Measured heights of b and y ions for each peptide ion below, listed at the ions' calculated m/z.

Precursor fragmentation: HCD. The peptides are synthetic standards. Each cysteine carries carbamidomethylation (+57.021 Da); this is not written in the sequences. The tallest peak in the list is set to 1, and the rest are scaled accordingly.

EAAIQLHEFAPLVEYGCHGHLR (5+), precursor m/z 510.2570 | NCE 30
(175.119;0.25) y1; (201.087;0.03) b2; (272.124;0.05) b3; (288.203;0.17) y2; (310.175;0.16) y5^2+; (390.190;0.13) y6^2+; (418.701;0.55) y7^2+; (425.262;0.11) y3; (446.730;0.04) b8^2+; (479.907;0.05) y12^3+
(482.283;0.37) y4; (500.233;1.00) y8^2+; (520.264;0.06) b9^2+; (564.754;0.80) y9^2+; (604.309;0.05) b11^2+; (614.288;0.69) y10^2+; (619.342;0.30) y5; (670.830;0.16) y11^2+; (719.356;0.07) y12^2+; (779.373;0.05) y6
(836.394;0.23) y7; (892.452;0.05) b8; (999.458;0.11) y8; (1039.521;0.04) b9; (1110.558;0.23) b10

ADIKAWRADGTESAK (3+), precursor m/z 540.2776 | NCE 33
(147.113;0.26) y1; (187.071;0.10) b2; (218.150;0.08) y2; (300.155;0.02) b3; (305.182;0.11) y3; (421.238;0.02) b7^2+; (428.250;0.01) b4; (434.225;0.02) y4; (467.733;0.03) y9^2+; (499.287;0.03) b5
(514.270;0.04) b9^2+; (535.272;0.01) y5; (560.773;0.18) y10^2+; (592.294;0.09) y6; (593.304;0.04) b11^2+; (596.291;1.00) y11^2+; (657.826;0.06) b12^2+; (660.339;0.70) y12^2+; (701.341;0.04) b13^2+; (707.321;0.02) y7
(716.881;0.16) y13^2+; (774.394;0.05) y14^2+; (778.358;0.02) y8; (841.468;0.01) b7; (1084.553;0.02) b10; (1191.575;0.02) y11

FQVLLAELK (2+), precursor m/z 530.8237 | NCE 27
(147.113;0.03) y1; (260.197;0.09) y2; (276.134;0.79) b2; (343.726;0.01) y6^2+; (375.203;0.16) b3; (389.239;0.04) y3; (393.260;0.01) y7^2+; (457.289;0.03) y8^2+; (460.277;0.13) y4; (488.287;0.03) b4
(573.361;0.19) y5; (601.371;0.01) b5; (672.408;0.01) b6; (686.445;0.45) y6; (785.513;1.00) y7; (801.451;0.01) b7; (913.572;0.06) y8

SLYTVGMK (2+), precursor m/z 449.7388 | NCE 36
(147.113;0.49) y1; (201.123;0.38) b2; (278.153;0.30) y2; (335.175;1.00) y3; (434.243;0.60) y4; (535.291;0.58) y5; (698.354;0.84) y6

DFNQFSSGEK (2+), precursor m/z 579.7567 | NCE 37
(147.113;0.27) y1; (254.124;0.01) y5^2+; (263.103;0.35) b2; (276.155;0.09) y2; (333.177;0.37) y3; (377.146;0.12) b3; (391.688;0.01) y7^2+; (420.209;0.56) y4; (505.204;0.04) b4; (507.241;1.00) y5
(652.273;0.01) b5; (654.309;0.85) y6; (782.368;0.18) y7; (826.337;0.01) b7; (896.411;0.40) y8; (1043.479;0.01) y9

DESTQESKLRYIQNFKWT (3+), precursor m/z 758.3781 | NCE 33
(120.066;0.08) y1; (245.077;1.00) b2; (306.145;0.56) y2; (332.109;0.21) b3; (433.157;0.04) b4; (434.240;0.15) y3; (561.215;0.04) b5; (581.308;0.03) y4; (587.789;0.08) b10^2+; (628.333;0.06) y9^2+
(669.320;0.05) b11^2+; (684.875;0.02) y10^2+; (690.258;0.04) b6; (695.351;0.06) y5; (725.862;0.06) b12^2+; (748.922;0.02) y11^2+; (789.892;0.10) b13^2+; (792.438;0.07) y12^2+; (823.410;0.02) y6; (846.913;0.24) b14^2+
(856.960;0.06) y13^2+; (920.447;0.12) b15^2+; (971.513;0.05) y15^2+; (984.495;0.19) b16^2+; (1015.029;0.09) y16^2+; (1174.570;0.02) b10

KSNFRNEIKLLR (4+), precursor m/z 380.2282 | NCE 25
(175.119;0.06) y1; (201.147;0.06) y3^2+; (265.195;0.06) y4^2+; (288.203;0.18) y2; (321.737;0.38) y5^2+; (330.177;0.01) b3; (374.198;0.02) b6^2+; (396.912;0.01) y9^3+; (401.287;0.46) y3; (410.903;0.01) b10^3+
(434.926;0.06) y10^3+; (438.720;0.25) b7^2+; (443.279;0.01) y7^2+; (448.598;0.01) b11^3+; (463.937;1.00) y11^3+; (495.262;0.08) b8^2+; (521.330;0.01) y8^2+; (529.382;0.17) y4; (559.309;0.03) b9^2+; (594.864;0.02) y9^2+
(642.466;0.01) y5; (651.886;0.01) y10^2+; (876.432;0.01) b7; (989.516;0.01) b8

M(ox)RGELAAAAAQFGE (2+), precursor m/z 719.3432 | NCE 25
(148.060;0.11) y1; (205.082;0.15) y2; (304.144;0.01) b2; (352.150;0.59) y3; (373.187;0.09) b7^2+; (408.705;0.52) b8^2+; (444.224;1.00) b9^2+; (479.742;0.61) b10^2+; (490.208;0.04) b4; (543.772;0.27) b11^2+
(551.246;0.12) y5; (603.292;0.09) b5; (617.306;0.35) b12^2+; (622.283;0.07) y6; (645.817;0.06) b13^2+; (645.826;0.06) y13^2+; (674.329;0.12) b6; (693.320;0.05) y7; (745.366;0.17) b7; (764.357;0.03) y8
(816.403;0.26) b8; (835.394;0.01) y9; (887.440;0.28) b9; (948.479;0.01) y10; (958.477;0.27) b10; (1086.536;0.40) b11; (1233.604;0.01) b12; (1290.626;0.01) b13; (1290.644;0.01) y13

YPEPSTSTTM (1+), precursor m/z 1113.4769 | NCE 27
(251.106;0.02) y2; (261.123;0.07) b2; (352.154;0.02) y3; (390.166;0.11) b3; (439.186;0.01) y4; (487.219;0.03) b4; (540.233;0.03) y5; (574.251;0.11) b5; (627.265;0.02) y6; (675.298;0.11) b6
(724.318;1.00) y7; (762.330;0.08) b7; (853.361;0.07) y8; (863.378;0.09) b8; (950.414;0.18) y9; (964.426;0.10) b9

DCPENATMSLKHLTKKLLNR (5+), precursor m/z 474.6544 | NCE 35
(175.119;0.80) y1; (258.169;0.03) y4^2+; (276.065;0.97) b2; (289.162;0.18) y2; (329.222;0.03) y8^3+; (373.118;0.05) b3; (374.908;0.18) y9^3+; (386.264;0.14) y6^2+; (402.246;0.62) y3; (417.607;0.08) y10^3+
(436.787;0.21) y7^2+; (455.301;0.08) y11^3+; (484.312;0.67) y12^3+; (493.329;0.23) y8^2+; (502.160;0.17) b4; (515.330;1.00) y4; (527.992;0.62) y13^3+; (561.675;0.37) y14^3+; (561.859;0.74) y9^2+; (585.354;0.12) y15^3+
(616.203;0.17) b5; (623.368;0.11) y16^3+; (625.906;0.36) y10^2+; (643.425;0.42) y5; (666.382;0.07) y17^3+; (682.448;0.14) y11^2+; (687.240;0.11) b6; (725.964;0.70) y12^2+; (771.520;0.11) y6; (791.485;0.20) y13^2+
(842.009;0.11) y14^2+; (872.568;0.20) y7; (877.527;0.04) y15^2+; (985.652;0.13) y8; (1122.711;0.06) y9

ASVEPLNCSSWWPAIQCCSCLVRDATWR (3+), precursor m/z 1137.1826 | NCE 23
(175.119;0.06) y1; (258.145;0.08) b3; (387.187;0.20) b4; (484.240;0.03) b5; (533.283;0.06) y4; (597.324;0.04) b6; (632.317;0.03) y10^2+; (711.367;0.04) b7; (792.347;0.07) y12^2+; (856.377;0.17) y13^2+
(912.919;0.06) y14^2+; (948.437;0.03) y15^2+; (958.430;0.02) b9; (996.964;1.00) y16^2+; (1045.462;0.05) b10; (1090.003;0.42) y17^2+; (1183.043;0.23) y18^2+; (1226.559;0.17) y19^2+; (1231.541;0.05) b11; (1270.075;0.31) y20^2+
(1350.090;0.23) y21^2+; (1407.112;0.29) y22^2+; (1417.620;0.05) b12; (1463.654;0.07) y23^2+; (1512.180;0.71) y24^2+; (1576.702;0.04) y25^2+

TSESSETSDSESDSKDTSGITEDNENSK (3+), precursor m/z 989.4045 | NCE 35
(147.113;0.16) y1; (189.087;1.00) b2; (234.145;0.42) y2; (318.130;0.26) b3; (348.188;0.50) y3; (405.162;0.13) b4; (477.230;0.16) y4; (591.273;0.54) y5; (706.300;0.41) y6; (835.343;0.29) y7
(936.391;0.70) y8; (1021.935;0.09) y19^2+; (1049.475;0.11) y9; (1106.496;0.26) y10; (1193.528;0.25) y11; (1294.576;0.14) y12; (1409.603;0.24) y13; (1410.550;0.15) b27^2+